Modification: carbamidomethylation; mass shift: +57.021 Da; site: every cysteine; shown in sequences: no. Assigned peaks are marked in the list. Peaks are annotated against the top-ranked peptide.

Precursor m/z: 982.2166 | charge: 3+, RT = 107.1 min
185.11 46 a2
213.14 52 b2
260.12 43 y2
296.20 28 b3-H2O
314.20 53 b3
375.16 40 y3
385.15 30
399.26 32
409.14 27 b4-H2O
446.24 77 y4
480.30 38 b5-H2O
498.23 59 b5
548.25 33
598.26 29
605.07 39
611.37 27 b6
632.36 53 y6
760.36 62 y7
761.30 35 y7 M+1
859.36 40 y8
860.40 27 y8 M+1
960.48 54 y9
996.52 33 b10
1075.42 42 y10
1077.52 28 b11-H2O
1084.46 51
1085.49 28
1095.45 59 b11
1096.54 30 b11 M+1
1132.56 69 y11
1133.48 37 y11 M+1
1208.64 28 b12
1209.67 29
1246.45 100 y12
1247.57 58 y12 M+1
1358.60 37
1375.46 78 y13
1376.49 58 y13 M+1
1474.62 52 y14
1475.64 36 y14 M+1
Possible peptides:
  IVTLAINTLGVLYVVENGDTVQSVADLK (almost certain, 99%)
PTMs: none | Formula: C132H222N32O43 | Error: +3.8 ppm | Matched intensity: 83% | Cleavages seen: 19 of 27 | Observed mass: 2943.628 Da | Order taken from the database: I1-V2, L4-A5, N7-G10, Y13-V14, S23-V24, L27-K28

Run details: Taxonomy: Filifactor alocis. The protease used was trypsin. Note that the data were acquired on Orbitrap Fusion with HCD fragmentation. The fragment scans are low resolution (about ±0.5 m/z).